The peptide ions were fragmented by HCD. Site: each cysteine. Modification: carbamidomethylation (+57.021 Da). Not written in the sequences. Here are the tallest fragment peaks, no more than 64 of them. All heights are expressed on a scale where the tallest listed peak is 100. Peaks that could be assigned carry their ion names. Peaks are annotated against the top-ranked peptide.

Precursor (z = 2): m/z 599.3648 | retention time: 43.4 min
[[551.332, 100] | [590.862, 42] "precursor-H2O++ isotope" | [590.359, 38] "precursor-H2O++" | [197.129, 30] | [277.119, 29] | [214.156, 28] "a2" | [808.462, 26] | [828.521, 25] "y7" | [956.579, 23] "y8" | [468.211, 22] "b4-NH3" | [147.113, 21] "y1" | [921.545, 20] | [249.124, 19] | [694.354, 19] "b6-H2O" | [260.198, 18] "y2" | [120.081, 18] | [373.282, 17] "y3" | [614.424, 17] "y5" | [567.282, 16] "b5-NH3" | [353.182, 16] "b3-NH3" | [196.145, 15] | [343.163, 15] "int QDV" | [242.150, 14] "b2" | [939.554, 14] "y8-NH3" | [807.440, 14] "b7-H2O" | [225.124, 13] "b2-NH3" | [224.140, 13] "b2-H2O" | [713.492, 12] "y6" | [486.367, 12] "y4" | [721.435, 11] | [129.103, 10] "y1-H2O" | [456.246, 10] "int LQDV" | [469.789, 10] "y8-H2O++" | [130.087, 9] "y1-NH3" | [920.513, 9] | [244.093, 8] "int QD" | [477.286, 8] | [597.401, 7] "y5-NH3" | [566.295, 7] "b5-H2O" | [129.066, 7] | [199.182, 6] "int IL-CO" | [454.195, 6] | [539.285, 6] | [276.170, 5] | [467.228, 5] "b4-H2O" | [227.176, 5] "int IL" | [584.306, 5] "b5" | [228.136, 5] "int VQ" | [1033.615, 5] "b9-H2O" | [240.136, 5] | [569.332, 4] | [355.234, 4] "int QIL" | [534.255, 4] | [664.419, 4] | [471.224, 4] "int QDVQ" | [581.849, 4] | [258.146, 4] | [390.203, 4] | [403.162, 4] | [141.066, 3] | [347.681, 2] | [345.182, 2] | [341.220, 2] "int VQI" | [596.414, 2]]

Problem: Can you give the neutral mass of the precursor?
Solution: 1196.715 Da, the result of (m/z minus 1.00728) times 2.

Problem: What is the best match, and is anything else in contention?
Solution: QLQDVQILLK (0.99)

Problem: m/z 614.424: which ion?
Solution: The identity of the m/z 614.424 peak is y5: the last 5 residues (QILLK), charge 1+.

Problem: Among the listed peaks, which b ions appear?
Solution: b2 and b5.

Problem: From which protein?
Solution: UBX domain-containing protein 2B (UBXN2B, Q14CS0), residues 138 to 147.